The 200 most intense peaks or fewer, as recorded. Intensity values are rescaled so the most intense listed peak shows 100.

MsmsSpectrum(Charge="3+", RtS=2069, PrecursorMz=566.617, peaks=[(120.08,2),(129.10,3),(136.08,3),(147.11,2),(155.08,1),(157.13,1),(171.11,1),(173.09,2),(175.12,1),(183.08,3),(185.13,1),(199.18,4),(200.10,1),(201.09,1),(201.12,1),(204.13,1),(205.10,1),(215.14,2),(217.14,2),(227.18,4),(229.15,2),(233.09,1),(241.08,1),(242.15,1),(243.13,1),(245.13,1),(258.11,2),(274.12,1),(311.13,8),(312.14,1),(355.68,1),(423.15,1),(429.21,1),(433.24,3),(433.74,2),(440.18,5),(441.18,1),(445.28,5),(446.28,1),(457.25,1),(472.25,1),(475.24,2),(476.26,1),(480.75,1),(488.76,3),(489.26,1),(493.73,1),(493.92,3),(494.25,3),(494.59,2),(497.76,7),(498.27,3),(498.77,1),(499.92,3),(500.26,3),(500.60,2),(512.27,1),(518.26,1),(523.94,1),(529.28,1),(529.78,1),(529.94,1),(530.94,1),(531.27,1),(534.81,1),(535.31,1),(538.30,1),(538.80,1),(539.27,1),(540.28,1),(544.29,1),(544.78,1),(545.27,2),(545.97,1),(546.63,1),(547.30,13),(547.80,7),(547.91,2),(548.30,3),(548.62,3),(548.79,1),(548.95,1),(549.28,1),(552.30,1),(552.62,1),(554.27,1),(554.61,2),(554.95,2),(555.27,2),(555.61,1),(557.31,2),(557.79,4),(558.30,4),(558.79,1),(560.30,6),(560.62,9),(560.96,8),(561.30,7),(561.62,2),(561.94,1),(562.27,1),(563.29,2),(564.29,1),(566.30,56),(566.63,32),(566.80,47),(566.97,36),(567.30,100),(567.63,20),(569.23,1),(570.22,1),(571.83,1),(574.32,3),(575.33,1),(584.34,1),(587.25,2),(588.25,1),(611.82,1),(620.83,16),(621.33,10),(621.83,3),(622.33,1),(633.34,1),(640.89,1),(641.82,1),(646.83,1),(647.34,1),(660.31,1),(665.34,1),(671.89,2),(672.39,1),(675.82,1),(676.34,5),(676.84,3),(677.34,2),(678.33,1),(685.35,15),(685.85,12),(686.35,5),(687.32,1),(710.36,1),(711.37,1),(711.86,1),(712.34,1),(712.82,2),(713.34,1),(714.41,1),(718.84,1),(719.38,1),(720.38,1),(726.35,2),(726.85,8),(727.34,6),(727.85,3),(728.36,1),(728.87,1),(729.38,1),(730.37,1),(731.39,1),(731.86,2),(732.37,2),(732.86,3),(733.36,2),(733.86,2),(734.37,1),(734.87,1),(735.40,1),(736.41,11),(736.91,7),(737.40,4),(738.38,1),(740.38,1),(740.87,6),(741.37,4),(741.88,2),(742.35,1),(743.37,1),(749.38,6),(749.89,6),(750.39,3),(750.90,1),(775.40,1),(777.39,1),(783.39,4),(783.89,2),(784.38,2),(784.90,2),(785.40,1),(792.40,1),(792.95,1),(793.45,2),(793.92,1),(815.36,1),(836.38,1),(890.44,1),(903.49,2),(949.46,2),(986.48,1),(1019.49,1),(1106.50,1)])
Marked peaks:
- 147.11: y1 +K
- 204.13: y2 +G
- 445.28: y5 +GAL
- 574.32: y6 +E
- 433.24: y8++ +KY
- 497.76: y9++ +E
- 547.30: y10++ +V
- 620.83: y11++ +F
- 685.35: y12++ +E
- 749.38: y13++ +Q
- 499.92: y13+++
- 784.90: y14++ +A
- 201.09: b2 +EA
- 129.10: y1-H2O
- 719.38: y7-H2O
- 488.76: y9-H2O++
- 611.82: y11-H2O++
- 740.38: y13-H2O++
- 740.87: y13-NH3++
- 183.08: b2-H2O
- 311.13: b3-H2O
- 440.18: b4-H2O
- 587.25: b5-H2O
- 815.36: b7-H2O
- 1106.50: b9-H2O
- 173.09: a2
- 157.13: int(AL-CO)
- 171.11: int(LG)
- 185.13: int(AL)
- 200.10: int(AQ)
- 242.15: int(GAL)
- 258.11: int(QE)
- 120.08: immonium F
- 136.08: immonium Y
- 312.14: b3-H2O isotope
- 433.74: y8++ isotope
- 441.18: b4-H2O isotope
- 446.28: y5 isotope
- 498.27: y9++ isotope
- 498.77: y9++ 2nd isotope
- 500.26: y13+++ isotope
- 547.80: y10++ isotope
- 548.30: y10++ 2nd isotope
- 588.25: b5-H2O isotope
- 621.33: y11++ isotope
- 621.83: y11++ 2nd isotope
- 622.33: y11++ 3rd isotope
- 685.85: y12++ isotope
- 686.35: y12++ 2nd isotope
- 720.38: y7-H2O isotope
- 741.37: y13-NH3++ isotope
- 741.88: y13-NH3++ 2nd isotope
- 749.89: y13++ isotope
- 750.39: y13++ 2nd isotope
- 785.40: y14++ isotope
Likeliest peptide: EAQEFVEKYEGALGK
Estimated probability: 99%
Lower-ranked matches: none
Molecular formula: C76H116N18O26; Backbone bonds with an ion: 11 of 14; Residues whose order the peaks leave open: K8-Y9, G11-L13

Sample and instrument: Sample conditions: run type: standard. The technique used to fragment the peptides was HCD. The sample consists of synthetic peptides.